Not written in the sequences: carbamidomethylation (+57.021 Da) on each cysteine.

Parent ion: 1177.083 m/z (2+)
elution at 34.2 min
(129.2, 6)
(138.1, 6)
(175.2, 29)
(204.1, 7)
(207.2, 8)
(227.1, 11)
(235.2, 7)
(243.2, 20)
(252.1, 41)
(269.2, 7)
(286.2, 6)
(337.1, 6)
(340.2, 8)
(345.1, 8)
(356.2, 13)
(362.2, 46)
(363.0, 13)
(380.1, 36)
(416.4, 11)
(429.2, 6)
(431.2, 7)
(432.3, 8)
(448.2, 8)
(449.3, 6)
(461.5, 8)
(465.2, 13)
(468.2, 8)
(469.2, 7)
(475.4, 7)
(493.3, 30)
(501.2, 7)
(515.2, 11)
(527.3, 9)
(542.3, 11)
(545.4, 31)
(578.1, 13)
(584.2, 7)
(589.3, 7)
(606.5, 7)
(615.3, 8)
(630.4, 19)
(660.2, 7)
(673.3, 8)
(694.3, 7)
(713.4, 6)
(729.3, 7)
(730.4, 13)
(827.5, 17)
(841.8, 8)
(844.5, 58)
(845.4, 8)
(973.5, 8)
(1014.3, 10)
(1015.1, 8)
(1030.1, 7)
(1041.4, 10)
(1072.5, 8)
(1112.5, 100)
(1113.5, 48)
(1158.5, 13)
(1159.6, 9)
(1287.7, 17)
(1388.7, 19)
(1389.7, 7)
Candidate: HNQIITEETGSAVEPSDEIKR
Confidence: near certain, 99%
Mods: none
Theoretical neutral mass: 2352.1557 Da
Share of listed intensity explained: 47%
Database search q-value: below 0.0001
Peak identities:
(129.2, 6) = ?
(138.1, 6) = ?
(175.2, 29) = y1
(204.1, 7) = ?
(207.2, 8) = ?
(227.1, 11) = ?
(235.2, 7) = b2-NH3
(243.2, 20) = ?
(252.1, 41) = b2
(269.2, 7) = ?
(286.2, 6) = y2-NH3
(337.1, 6) = ?
(340.2, 8) = ?
(345.1, 8) = ?
(356.2, 13) = ?
(362.2, 46) = b3-H2O
(363.0, 13) = b3-H2O iso1
(380.1, 36) = b3
(416.4, 11) = y3
(429.2, 6) = ?
(431.2, 7) = ?
(432.3, 8) = ?
(448.2, 8) = ?
(449.3, 6) = ?
(461.5, 8) = ?
(465.2, 13) = a4
(468.2, 8) = ?
(469.2, 7) = ?
(475.4, 7) = b4-H2O
(493.3, 30) = b4
(501.2, 7) = ?
(515.2, 11) = ?
(527.3, 9) = ?
(542.3, 11) = ?
(545.4, 31) = y4
(578.1, 13) = ?
(584.2, 7) = ?
(589.3, 7) = b5-NH3
(606.5, 7) = b5
(615.3, 8) = ?
(630.4, 19) = ?
(660.2, 7) = ?
(673.3, 8) = ?
(694.3, 7) = ?
(713.4, 6) = ?
(729.3, 7) = ?
(730.4, 13) = y6-NH3
(827.5, 17) = y7-NH3
(841.8, 8) = ?
(844.5, 58) = y7
(845.4, 8) = y7 iso1
(973.5, 8) = y8
(1014.3, 10) = ?
(1015.1, 8) = ?
(1030.1, 7) = ?
(1041.4, 10) = ?
(1072.5, 8) = y9
(1112.5, 100) = ?
(1113.5, 48) = ?
(1158.5, 13) = ?
(1159.6, 9) = ?
(1287.7, 17) = y12
(1388.7, 19) = y13
(1389.7, 7) = y13 iso1

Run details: The biological source of the sample is Homo sapiens. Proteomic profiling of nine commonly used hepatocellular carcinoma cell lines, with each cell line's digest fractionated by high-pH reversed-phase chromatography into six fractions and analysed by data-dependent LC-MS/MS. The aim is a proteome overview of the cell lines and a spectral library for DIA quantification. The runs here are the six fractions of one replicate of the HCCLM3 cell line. Conditions of this sample: run type: fraction series; strain: HCCLM3; material: cultured cells; health: hepatocellular carcinoma; medium: DMEM with 10% fetal bovine serum; extract: whole-cell lysate tryptic peptides, high-pH reversed-phase fractionated; fraction: 1. Digestion of the proteins employed trypsin. These are HCD spectra acquired on Q Exactive HF. Fragments were measured at unit resolution, so match them within 0.5 m/z.